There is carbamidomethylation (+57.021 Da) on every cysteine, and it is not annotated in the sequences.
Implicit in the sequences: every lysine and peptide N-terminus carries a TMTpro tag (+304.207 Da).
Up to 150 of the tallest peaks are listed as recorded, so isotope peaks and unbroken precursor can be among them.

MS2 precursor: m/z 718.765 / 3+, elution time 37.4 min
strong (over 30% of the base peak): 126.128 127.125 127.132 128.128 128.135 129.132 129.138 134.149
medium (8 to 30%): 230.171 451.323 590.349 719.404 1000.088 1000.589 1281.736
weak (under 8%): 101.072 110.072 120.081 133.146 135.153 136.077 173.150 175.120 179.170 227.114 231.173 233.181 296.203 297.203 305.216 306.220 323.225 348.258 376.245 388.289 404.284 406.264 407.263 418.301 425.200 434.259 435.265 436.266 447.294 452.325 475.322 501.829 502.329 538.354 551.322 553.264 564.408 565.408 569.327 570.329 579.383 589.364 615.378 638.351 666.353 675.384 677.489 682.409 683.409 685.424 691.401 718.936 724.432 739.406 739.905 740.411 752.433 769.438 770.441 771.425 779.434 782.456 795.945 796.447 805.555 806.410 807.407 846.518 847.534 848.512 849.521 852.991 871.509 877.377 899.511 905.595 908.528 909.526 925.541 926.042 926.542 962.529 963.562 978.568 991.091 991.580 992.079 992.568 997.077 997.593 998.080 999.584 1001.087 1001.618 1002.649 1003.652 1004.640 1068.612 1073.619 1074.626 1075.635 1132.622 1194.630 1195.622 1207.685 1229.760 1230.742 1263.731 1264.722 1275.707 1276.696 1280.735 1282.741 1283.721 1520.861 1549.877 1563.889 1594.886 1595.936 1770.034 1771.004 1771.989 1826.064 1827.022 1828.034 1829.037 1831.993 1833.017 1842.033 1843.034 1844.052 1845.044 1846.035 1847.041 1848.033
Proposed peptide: TYLSRPPTEQLLK
Chance of being right: 99%
Modifications: only the fixed ones; Molecular formula: C86[13C]14H166N20[15N]4O27; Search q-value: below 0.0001; Protein match: Misshapen-like kinase 1 (Mink1, Q9JM52); Protein's organism: Mus musculus; Order not shown by the fragments: P6-E9
Interpreted peaks:
mz,ion
101.072,Q immonium
126.128,tag reporter
127.125,tag reporter
127.132,tag reporter
128.128,tag reporter
128.135,tag reporter
129.132,tag reporter
129.138,tag reporter
133.146,tag reporter
134.149,tag reporter
135.153,tag reporter
136.077,Y immonium
305.216,cleaved tag
306.220,cleaved tag M+1
406.264,b1
451.323,y1
452.325,y1 M+1
551.322,b2-H2O
564.408,y2
565.408,y2 M+1
569.327,b2
570.329,b2 M+1
615.378,y8²⁺
675.384,b9²⁺
677.489,y3
682.409,b3
683.409,b3 M+1
739.406,b10²⁺
739.905,b10²⁺ M+1
740.411,b10²⁺ M+2
769.438,b4
770.441,b4 M+1
795.945,b11²⁺
805.555,y4
908.528,b5-NH3
909.526,b5-NH3 M+1
925.541,b5
1229.760,y8
Further peaks fit a co-eluting peptide: AVNYFSK (2+), giving b2 475.322, y2 538.354, b3 589.364, y3 685.424, b4 752.433, y5 962.529

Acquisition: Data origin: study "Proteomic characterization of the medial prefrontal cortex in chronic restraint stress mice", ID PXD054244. The sample derives from Mus musculus. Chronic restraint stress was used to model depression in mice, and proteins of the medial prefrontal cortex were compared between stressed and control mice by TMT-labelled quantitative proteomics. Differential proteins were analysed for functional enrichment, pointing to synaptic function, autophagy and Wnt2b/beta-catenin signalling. Sample details: material: medial prefrontal cortex. Digested with trypsin. Data acquired on Orbitrap Fusion Lumos.